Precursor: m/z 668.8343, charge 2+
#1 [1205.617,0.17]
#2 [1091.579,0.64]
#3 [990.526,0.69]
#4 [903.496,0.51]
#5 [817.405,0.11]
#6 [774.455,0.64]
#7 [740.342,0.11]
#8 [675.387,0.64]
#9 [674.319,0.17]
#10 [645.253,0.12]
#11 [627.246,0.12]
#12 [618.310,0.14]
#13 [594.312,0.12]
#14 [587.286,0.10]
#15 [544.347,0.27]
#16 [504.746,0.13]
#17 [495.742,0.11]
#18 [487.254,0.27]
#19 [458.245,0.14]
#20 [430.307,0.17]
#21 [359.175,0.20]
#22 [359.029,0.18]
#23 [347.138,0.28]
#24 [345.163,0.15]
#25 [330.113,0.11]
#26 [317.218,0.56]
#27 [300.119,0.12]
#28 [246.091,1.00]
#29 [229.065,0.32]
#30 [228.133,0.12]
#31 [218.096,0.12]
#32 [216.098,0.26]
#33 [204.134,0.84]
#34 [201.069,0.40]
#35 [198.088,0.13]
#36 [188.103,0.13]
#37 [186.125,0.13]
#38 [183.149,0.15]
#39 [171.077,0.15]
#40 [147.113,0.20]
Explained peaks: 147.113 (y1+ +K); 204.134 (y2+ +G); 317.218 (y3+ +I); 430.307 (y4+ +I); 544.347 (y5+ +N); 675.387 (y6+ +M); 774.455 (y7+ +V); 903.496 (y8+ +E); 990.526 (y9+ +S); 1091.579 (y10+ +T); 1205.617 (y11+ +N); 246.091 (b2+ +MN); 347.138 (b3+ +T); 186.125 (y2-H2O+); 487.254 (y9-NH3++); 594.312 (y11-H2O++); 229.065 (b2-NH3+); 330.113 (b3-NH3+); 645.253 (b6-NH3+); 218.096 (a2+); 188.103 (NT-CO internal); 198.088 (NT-H2O internal); 216.098 (NT internal); 228.133 (NI internal); 359.175 (MNI internal); 458.245 (VMNI internal)
Ranked matches:
* MNTSEVMNIIGK (99%)
Chemical formula: C55H97N15O19S2
Theoretical neutral mass: 1335.6527 Da
Share of listed intensity explained: 80%
Backbone bonds with an ion: 11 of 11
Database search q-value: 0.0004
Protein match: Ribose-phosphate pyrophosphokinase 1 (prs1, P65239)
Protein positions: 203-214
Organism: Streptococcus pneumoniae
Order taken from the database: none

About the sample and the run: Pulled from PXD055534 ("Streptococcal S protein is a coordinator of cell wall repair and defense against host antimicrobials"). The sample material stems from Streptococcus pneumoniae D39. Sample conditions: strain: D39; material: cell lysate; medium: C+Y medium; time: exponential phase (OD600 0.2); extract: GFP-Trap pull-down. The enzyme used for digestion was trypsin. What were the spectra measured on? Orbitrap Exploris 480.